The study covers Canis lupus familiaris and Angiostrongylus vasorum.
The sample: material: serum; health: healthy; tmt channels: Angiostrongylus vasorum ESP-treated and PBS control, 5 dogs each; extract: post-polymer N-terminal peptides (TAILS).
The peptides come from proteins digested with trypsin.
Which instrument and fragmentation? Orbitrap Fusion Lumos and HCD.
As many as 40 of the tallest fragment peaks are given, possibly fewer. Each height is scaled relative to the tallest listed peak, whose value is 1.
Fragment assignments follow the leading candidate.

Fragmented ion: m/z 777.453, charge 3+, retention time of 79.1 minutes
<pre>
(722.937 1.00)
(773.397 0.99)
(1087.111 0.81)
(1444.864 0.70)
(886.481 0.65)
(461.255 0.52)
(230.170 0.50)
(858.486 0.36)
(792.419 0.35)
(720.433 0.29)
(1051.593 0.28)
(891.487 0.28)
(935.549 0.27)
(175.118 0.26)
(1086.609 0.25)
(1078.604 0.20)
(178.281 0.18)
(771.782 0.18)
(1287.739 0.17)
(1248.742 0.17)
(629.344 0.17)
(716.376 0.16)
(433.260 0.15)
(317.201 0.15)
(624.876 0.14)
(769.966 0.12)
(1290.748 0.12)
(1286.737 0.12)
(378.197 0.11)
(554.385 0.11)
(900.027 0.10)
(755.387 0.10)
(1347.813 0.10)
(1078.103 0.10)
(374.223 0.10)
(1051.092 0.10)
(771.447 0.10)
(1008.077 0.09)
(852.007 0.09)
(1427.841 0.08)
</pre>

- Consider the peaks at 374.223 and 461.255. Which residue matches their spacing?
  The difference is 87.032, which corresponds to serine (S), residue mass 87.032.

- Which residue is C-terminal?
  Arginine, symbol R.

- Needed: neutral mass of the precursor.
  Using (m/z − 1.00728) × 3, the mass is 2329.337 Da.

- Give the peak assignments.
  175.118 -> y1 +R; 792.419 -> y8; 891.487 -> y9 +V; 1248.742 -> y10 +K(+229.16); 624.876 -> y10++; 1347.813 -> y11 +V; 1444.864 -> y12 +P; 722.937 -> y12++; 935.549 -> y17++; 317.201 -> b1 +(+229.16)-S; 374.223 -> b2 +G; 461.255 -> b3 +S; 629.344 -> b5 +PA; 716.376 -> b6 +S; 773.397 -> b7 +G; 886.481 -> b8 +I; 720.433 -> b11++ +PVK(+229.16); 769.966 -> b12++ +V; 1427.841 -> y12-NH3; 755.387 -> b7-H2O; 433.260 -> a3; 858.486 -> a8; 771.447 -> parent-H2O+++; 771.782 -> parent-NH3+++; 554.385 -> int PVK(+229.16); 230.170 -> cleaved tag

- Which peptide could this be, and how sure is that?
  (+229.16)-SGSPASGIPVK(+229.16)VSATLSSAR (firm)

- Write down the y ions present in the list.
  y1, y8, y9, y10, y11, y12 and y17.

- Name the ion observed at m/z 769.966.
  The identity of the m/z 769.966 peak is b12++: the first 12 residues (SGSPASGIPVKV), charge 2+.

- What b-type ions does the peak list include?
  b1, b2, b3, b5, b6, b7, b8, b11 and b12.